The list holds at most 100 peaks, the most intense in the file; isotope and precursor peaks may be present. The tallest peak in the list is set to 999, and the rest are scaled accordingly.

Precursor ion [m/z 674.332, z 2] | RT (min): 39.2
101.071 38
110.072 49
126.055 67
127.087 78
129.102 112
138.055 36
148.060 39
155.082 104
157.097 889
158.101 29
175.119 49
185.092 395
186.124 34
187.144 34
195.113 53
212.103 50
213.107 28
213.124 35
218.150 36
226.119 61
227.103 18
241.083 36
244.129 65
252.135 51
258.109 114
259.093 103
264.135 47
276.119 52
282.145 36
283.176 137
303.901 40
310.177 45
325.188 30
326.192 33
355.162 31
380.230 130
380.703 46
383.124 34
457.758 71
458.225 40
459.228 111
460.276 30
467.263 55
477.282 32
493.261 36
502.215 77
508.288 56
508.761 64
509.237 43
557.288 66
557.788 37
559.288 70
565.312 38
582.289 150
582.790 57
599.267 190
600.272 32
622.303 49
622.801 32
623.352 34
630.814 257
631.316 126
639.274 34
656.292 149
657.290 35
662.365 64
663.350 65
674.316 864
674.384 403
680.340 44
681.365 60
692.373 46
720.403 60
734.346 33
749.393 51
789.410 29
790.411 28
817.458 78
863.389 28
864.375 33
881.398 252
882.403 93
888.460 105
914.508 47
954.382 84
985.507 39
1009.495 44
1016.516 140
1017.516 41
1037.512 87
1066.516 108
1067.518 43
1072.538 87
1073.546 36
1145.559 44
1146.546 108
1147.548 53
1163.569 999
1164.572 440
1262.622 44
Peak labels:
101.071: imm. Q
127.087: int(PG-CO)
148.060: y1
155.082: int(PG)
157.097: a2
158.101: a2 13C
185.092: b2
186.124: int(GK)
195.113: int(PP)
226.119: int(PQ)
227.103: int(PQ[+0.9840])
252.135: int(PPG)
258.109: y2-H2O
259.093: y2-NH3
264.135: b3-H2O
276.119: y2
282.145: b3
283.176: int(PGK)
355.162: int(PQ[+0.9840]Q)
380.230: int(PPGK)
467.263: b5
477.282: int(PPGKP)
502.215: y4
508.288: int(PGKPQ)
565.312: int(PGKPQG)
582.289: y11++
582.790: y11++ 13C
599.267: y5
600.272: y5 13C
622.303: y12-NH3++
622.801: y12-NH3++ 13C
630.814: y12++
631.316: y12++ 13C
656.292: y6
657.290: y6 13C
692.373: b7
749.393: b8
863.389: y8-H2O
864.375: y8-NH3
881.398: y8
882.403: y8 13C
1009.495: y9
1066.516: y10
1067.518: y10 13C
1072.538: b11
1073.546: b11 13C
1145.559: y11-H2O
1146.546: y11-NH3
1147.548: y11-NH3 13C
1163.569: y11
1164.572: y11 13C
Leading candidate: SPPGKPQGPPQ[+0.9840]QE
Match probability: 99%
Modified residues: deamidation on Q11 | Calculated mass: 1346.6466 Da | Explained intensity: 62% | Cleavages seen: 10 of 12

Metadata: This one is from Homo sapiens. Sample details: material: stimulated saliva; extract: LysC and trypsin digest; method: nano-LC C18 reversed phase, Q Exactive HF, top12 DDA HCD. How were the ions fragmented? By HCD.